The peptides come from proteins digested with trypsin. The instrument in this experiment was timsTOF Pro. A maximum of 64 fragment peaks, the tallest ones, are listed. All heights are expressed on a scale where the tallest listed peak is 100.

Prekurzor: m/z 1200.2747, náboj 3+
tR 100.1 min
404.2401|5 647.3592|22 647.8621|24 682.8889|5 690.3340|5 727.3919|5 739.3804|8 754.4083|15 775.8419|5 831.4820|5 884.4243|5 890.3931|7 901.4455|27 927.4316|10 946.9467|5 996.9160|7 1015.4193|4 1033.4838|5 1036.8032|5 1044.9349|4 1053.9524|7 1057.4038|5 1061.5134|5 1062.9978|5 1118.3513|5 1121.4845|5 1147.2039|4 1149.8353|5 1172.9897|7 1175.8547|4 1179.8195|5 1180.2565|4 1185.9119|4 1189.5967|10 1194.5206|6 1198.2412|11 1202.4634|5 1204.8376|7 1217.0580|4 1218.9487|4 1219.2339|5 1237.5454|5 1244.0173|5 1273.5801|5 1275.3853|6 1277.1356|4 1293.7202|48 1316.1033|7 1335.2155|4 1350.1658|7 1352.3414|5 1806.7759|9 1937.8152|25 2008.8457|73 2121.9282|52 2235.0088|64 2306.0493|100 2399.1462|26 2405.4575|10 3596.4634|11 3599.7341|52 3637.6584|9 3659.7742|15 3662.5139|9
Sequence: NLDGLLQM[Oxidation]PYGC[Carbamidomethyl]GEQNMALLAPNIYILEYLR [fairly high]
Theoretical neutral mass: 3597.7670 Da
Mass error: +9.8 ppm
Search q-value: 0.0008
Order not fixed by the main ion series: N1-Q7, P9-N16, P22-R31
What each peak is: y10 1293.7202; y10^2 647.3592; y11^2 682.8889; y14^2 831.4820; b7 754.4083; b8 901.4455; b16 1806.7759; b17 1937.8152; b18 2008.8457; b19 2121.9282; b20 2235.0088; b21 2306.0493; b8-NH3 884.4243; y10^2+i 647.8621